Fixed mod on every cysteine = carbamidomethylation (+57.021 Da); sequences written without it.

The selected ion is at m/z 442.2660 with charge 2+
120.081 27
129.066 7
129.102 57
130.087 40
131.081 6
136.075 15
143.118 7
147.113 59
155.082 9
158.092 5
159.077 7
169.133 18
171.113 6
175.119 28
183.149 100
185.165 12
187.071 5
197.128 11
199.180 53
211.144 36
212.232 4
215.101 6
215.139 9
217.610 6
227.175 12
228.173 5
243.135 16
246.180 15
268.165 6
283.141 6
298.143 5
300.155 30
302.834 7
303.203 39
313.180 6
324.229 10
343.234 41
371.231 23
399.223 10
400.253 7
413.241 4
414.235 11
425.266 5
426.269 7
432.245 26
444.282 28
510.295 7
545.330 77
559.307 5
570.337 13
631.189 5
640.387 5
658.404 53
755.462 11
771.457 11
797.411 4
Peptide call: GAPILEGVK, very high, 99%
Modified residues: none
Calculated mass: 882.5175 Da
Error: -0.0 ppm
Intensity explained: 44%
Backbone bonds with an ion: 7 of 8
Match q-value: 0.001
From protein: Large ribosomal subunit protein bL21 (rplU, B4F2A6)
Protein positions: 50-58
Peptide ends: one end was not made by the enzyme
Labelled peaks: 129.066: b2, 129.102: y1-H2O, 130.087: y1-NH3, 147.113: y1, 228.173: y2-H2O, 246.180: y2, 300.155: internal LEG, 303.203: y3, 324.229: internal PIL, 399.223: internal LEGV, 413.241: internal ILEG, 414.235: y4-H2O, 432.245: y4, 510.295: internal PILEG, 545.330: y5, 658.404: y6, 755.462: y7

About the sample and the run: Organisms in this study: Candida albicans and Proteus mirabilis HI4320. Sample conditions: strain: HI4320; medium: KBM cell culture medium; treatment: none (unconditioned medium); time: 5 h. Proteolysis: trypsin. Which instrument? Q Exactive HF.